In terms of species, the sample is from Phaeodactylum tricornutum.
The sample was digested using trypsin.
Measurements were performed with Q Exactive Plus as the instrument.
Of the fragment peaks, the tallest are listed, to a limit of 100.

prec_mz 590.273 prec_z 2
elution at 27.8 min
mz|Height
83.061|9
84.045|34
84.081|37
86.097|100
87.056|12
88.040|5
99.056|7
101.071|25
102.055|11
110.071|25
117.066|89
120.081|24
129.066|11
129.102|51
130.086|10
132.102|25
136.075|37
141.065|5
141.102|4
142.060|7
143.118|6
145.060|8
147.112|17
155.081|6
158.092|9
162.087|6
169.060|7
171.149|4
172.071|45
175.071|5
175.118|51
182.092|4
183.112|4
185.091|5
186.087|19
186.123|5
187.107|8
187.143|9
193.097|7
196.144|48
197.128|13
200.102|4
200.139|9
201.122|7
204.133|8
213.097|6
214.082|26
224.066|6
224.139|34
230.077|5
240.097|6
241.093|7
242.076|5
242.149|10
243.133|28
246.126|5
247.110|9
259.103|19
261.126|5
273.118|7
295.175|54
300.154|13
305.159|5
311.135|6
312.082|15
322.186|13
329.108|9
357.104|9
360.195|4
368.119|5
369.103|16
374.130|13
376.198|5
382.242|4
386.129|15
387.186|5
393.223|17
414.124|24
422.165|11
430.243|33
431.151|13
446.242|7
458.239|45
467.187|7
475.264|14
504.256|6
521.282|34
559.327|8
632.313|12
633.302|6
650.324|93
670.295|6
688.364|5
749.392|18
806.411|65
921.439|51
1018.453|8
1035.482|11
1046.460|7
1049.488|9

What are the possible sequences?
(+57.02)-SNDGVEQAFR (confidence 0.85)

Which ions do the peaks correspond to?
84.045 = Imm-E-H2O, 87.056 = Imm-N, 88.040 = Imm-D, 101.071 = Imm-Q, 102.055 = Imm-E, 117.066 = a1, 120.081 = Imm-F, 145.060 = b1, 158.092 = y1-NH3, 175.118 = y1, 241.093 = b2-H2O, 242.076 = b2-NH3, 259.103 = b2, 305.159 = y2-NH3, 322.186 = y2, 357.104 = b3-NH3, 374.130 = b3, 376.198 = y3-NH3, 393.223 = y3, 414.124 = b4-NH3, 431.151 = b4, 504.256 = y4-NH3, 521.282 = y4, 632.313 = y5-H2O, 633.302 = y5-NH3, 650.324 = y5, 749.392 = y6, 806.411 = y7, 921.439 = y8, 1018.453 = y9-NH3, 1035.482 = y9

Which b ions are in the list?
b1, b2, b3 and b4.

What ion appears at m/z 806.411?
m/z: 806.411 | Ion: y7 | Description: the last 7 residues (GVEQAFR), charge 1+

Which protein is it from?
Large ribosomal subunit protein uL4 C-terminal domain-containing protein (PHATRDRAFT_51018, B7G1Y6), residues 236 to 245 (other genes whose proteins hold it: 1).